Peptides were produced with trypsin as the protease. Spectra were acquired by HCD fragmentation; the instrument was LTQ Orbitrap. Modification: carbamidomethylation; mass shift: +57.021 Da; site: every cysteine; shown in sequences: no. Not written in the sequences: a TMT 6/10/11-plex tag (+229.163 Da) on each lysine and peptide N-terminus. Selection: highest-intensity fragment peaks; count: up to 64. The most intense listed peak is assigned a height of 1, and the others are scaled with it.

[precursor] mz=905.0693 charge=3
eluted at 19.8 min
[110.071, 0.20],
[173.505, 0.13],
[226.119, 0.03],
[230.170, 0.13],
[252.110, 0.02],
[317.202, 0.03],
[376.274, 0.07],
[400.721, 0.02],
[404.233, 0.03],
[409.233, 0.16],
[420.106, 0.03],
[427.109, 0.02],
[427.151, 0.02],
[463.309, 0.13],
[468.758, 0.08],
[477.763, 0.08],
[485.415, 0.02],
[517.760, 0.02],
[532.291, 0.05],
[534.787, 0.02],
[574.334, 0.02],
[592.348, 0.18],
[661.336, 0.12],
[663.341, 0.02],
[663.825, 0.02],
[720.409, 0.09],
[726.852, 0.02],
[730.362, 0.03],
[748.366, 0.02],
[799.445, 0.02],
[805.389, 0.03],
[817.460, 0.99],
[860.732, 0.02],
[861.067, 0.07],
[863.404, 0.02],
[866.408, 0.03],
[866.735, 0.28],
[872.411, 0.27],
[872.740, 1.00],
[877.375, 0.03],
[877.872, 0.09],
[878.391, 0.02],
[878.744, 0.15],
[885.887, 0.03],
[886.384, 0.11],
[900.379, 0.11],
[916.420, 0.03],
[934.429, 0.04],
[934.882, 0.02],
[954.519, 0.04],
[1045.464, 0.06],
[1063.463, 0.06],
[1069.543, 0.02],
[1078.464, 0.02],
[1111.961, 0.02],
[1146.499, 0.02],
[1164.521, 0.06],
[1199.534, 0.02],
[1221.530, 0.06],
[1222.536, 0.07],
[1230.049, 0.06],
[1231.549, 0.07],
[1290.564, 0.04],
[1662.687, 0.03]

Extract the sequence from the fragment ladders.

The precursor at m/z 905.0693 with charge 3+ has a neutral mass of 2712.186 Da.

y series from the C-terminal end, starting value H2O + H+ (19.018):
y1 376.274: +357.256 = K(+229.16)
y2 463.309: +87.035 = S
y3 592.348: +129.039 = E
y4 720.409: +128.061 = Q
y5 817.460: +97.051 = P
y6 954.519: +137.059 = H
How far from the last y ion to MH+? 1758.67 = a gap, left open

b fragments, read from the N-terminus, starting with one proton (1.007):
b1 317.202: +316.195 = S with the terminal +229.16
b2 404.233: +87.031 = S
b3 532.291: +128.058 = Q
b4 661.336: +129.045 = E
b5 748.366: +87.030 = S
b6 805.389: +57.023 = G
b7 934.429: +129.040 = E
b8 1063.463: +129.034 = E
b9 1164.521: +101.058 = T
b10 1221.530: +57.009 = G

The complement of y 954.519 lies 538.15 from b 1221.530: a gap, left open

Sequence with mass gaps: SSQESGEETG[538.15]HPQESK.

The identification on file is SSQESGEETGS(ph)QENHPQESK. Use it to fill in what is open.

- S(ph)QEN: calculated 538.142, observed 538.15
Calculated mass 2712.192 Da; observed 2712.186 Da.

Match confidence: confident, 98%
Annotated peaks: 817.460 -> y5; 872.411 -> p-H3PO4^3; 110.071 -> imm. H; 592.348 -> y3; 409.233 -> y5^2; 463.309 -> y2; 230.170 -> tag ion; 661.336 -> b4; 720.409 -> y4; 477.763 -> y6^2; 468.758 -> y6-H2O^2; 1222.536 -> b10 isotope; 376.274 -> y1; 1063.463 -> b8; 1164.521 -> b9; 1221.530 -> b10; 1045.464 -> b8-H2O; 532.291 -> b3; 934.429 -> b7; 954.519 -> y6; 1290.564 -> b11-H3PO4; 226.119 -> internal-PQ; 805.389 -> b6; 730.362 -> b5-H2O; 404.233 -> b2; 916.420 -> b7-H2O; 317.202 -> b1; 534.787 -> y7^2; 663.341 -> y9^2; 748.366 -> b5; 1146.499 -> b9-H2O; 400.721 -> y5-NH3^2; 574.334 -> y3-H2O; 799.445 -> y5-H2O; 252.110 -> internal-NH